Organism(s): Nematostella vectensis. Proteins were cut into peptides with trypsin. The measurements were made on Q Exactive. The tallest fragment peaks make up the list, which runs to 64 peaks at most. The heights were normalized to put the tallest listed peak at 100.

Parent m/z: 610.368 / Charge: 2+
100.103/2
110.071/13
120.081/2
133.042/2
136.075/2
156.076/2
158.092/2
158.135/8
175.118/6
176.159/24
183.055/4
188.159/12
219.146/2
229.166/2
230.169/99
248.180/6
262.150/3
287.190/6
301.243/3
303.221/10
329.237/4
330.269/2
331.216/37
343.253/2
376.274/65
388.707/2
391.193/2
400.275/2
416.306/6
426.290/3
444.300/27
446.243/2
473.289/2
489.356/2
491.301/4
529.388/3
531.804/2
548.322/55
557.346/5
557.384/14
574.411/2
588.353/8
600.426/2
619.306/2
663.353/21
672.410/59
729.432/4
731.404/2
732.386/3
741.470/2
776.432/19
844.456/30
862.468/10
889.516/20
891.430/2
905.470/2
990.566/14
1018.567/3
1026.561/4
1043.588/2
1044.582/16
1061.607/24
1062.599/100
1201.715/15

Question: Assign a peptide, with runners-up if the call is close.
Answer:
  (+229.16)-TLLDGDK(+229.16) - almost certain, 99%

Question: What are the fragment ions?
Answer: 376.274 = y1, 491.301 = y2, 548.322 = y3, 663.353 = y4, 776.432 = y5, 889.516 = y6, 331.216 = b1, 444.300 = b2, 557.384 = b3, 672.410 = b4, 729.432 = b5, 844.456 = b6, 473.289 = y2-H2O, 426.290 = b2-H2O, 303.221 = a1, 416.306 = a2, 529.388 = a3, 230.169 = intact tag

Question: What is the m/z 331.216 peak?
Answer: The peak at m/z 331.216 belongs to b1, i.e. the first residue (T), charge 1+.